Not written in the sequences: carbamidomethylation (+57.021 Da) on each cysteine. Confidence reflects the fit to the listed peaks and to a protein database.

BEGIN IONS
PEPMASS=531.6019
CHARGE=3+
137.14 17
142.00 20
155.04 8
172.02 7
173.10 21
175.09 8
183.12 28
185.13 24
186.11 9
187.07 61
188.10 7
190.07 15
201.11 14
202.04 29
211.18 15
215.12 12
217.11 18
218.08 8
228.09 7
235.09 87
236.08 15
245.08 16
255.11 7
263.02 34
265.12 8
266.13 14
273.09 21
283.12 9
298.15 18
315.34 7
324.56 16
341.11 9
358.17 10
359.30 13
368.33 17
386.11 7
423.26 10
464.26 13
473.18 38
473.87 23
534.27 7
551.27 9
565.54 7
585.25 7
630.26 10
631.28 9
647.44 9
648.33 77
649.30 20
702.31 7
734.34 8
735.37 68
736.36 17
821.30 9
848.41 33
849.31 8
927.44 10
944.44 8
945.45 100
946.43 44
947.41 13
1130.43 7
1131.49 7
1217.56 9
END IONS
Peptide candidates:
  MMLSGGAPLSPQTHR[Label:13C(6)15N(4)] (99%)
Modifications: a heavy SILAC label on R15 | Calculated mass: 1591.7838 Da | Mass error: +0.0 ppm | Share of listed intensity explained: 52% | Protein: Long-chain-fatty-acid--CoA ligase 4 (ACSL4, O60488) | Order taken from the database: S4-P8, T13-H14
Matched peaks: 185.13 -> y1; 235.09 -> a2; 245.08 -> b2-H2O; 263.02 -> b2; 324.56 -> b7²⁺ or y5²⁺; 358.17 -> b3-H2O; 368.33 -> y6²⁺; 423.26 -> y3; 464.26 -> b10-H2O²⁺ or y8-H2O²⁺; 473.18 -> b10²⁺ or y8²⁺; 534.27 -> y4-NH3; 551.27 -> y4; 630.26 -> b7-H2O or y5-H2O; 648.33 -> y5; 649.30 -> y5 iso1; 735.37 -> y6; 736.36 -> y6 iso1; 848.41 -> y7; 849.31 -> y7 iso1; 927.44 -> b10-H2O; 945.45 -> b10 or y8; 1217.56 -> y12

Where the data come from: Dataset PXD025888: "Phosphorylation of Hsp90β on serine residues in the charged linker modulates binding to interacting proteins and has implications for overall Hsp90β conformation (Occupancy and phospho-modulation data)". The analysed material came from Homo sapiens. Instrument: Orbitrap Fusion. Low-resolution MS/MS; allow 0.5 m/z on fragment masses.